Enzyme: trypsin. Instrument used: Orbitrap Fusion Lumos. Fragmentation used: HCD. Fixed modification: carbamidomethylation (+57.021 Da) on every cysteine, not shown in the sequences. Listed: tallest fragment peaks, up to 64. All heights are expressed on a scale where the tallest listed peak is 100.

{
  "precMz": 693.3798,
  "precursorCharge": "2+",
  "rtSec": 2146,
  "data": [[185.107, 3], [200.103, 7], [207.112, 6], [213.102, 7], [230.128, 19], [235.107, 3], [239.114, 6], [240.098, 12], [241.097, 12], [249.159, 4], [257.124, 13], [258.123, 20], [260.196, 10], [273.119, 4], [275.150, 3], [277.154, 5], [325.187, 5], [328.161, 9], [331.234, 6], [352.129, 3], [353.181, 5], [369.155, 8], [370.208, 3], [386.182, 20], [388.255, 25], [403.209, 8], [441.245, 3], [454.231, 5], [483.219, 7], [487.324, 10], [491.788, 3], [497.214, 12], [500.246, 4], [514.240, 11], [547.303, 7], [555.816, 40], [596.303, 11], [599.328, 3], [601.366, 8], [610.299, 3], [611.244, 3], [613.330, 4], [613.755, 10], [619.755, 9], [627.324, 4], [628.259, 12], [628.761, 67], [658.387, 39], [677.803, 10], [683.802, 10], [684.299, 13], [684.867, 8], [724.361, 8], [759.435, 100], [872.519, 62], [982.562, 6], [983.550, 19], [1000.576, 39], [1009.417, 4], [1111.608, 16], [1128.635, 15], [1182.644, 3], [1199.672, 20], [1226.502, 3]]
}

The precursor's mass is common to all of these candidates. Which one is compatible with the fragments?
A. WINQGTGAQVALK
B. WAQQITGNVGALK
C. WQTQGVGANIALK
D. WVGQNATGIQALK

Option: B; peptide: WAQQITGNVGALK. How many b and y ions does each candidate match? 3 for A, 15 for B, 3 for C and 3 for D.

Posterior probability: 0.99
Labelled peaks: y8 = 759.44; y9 = 872.52; y11-H2O++ = 555.82; y7 = 658.39; y10 = 1000.58; y4 = 388.26; b2 = 258.12; b3 = 386.18; y12 = 1199.67; a2 = 230.13; y10-NH3 = 983.55; y11-NH3 = 1111.61; y11 = 1128.64; QQ internal = 257.12; b4-NH3 = 497.21; b4 = 514.24; y5 = 487.32; y2 = 260.20; AQQ internal = 328.16; y6 = 601.37; b3-NH3 = 369.16; prec-NH3++ = 684.87; AQ internal = 200.10; y10-H2O = 982.56; y3 = 331.23; b5 = 627.32; TGN internal = 273.12; y12-NH3 = 1182.64; b5-NH3 = 610.30; y10-H2O++ = 491.79; a5 = 599.33; QQI internal = 370.21; AQQI internal = 441.25